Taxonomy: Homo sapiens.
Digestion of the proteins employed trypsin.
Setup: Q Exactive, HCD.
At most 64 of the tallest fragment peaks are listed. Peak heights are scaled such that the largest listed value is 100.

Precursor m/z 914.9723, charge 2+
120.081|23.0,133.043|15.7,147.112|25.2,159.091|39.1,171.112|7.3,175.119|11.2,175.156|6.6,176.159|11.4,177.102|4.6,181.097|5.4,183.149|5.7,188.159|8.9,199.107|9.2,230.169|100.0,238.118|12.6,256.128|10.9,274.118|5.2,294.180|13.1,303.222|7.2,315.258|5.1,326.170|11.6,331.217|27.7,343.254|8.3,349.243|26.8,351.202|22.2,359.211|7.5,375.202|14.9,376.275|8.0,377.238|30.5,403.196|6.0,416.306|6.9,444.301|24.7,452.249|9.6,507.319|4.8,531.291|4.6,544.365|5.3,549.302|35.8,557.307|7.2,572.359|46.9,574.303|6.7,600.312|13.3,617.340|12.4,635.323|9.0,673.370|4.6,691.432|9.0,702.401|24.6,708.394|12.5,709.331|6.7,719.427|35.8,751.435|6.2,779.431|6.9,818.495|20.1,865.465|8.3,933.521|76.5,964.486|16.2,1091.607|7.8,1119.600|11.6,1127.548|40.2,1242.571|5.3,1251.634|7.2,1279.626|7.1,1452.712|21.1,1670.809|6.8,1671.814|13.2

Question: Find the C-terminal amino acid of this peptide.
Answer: It is arginine (R).

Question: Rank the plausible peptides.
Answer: [+229.1629]-FPIDYPYSPPTFR 0.90

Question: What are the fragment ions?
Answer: immonium F 120.08 | y1 175.12 | intact tag 230.17 | int(PID) 326.17 | a1 349.24 | b1 377.24 | y5-NH3 600.31 | y5 617.34 | b4 702.40 | b5 865.47 | y8 964.49 | y9 1127.55 | y10 1242.57 | y12 1452.71

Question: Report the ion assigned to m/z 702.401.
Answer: At m/z 702.401: b4, corresponding to the first 4 residues (FPID), charge 1+.

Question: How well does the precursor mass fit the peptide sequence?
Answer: The calculated m/z is 914.9772, so the error is -5.4 ppm.

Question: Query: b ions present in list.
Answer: b1, b4 and b5.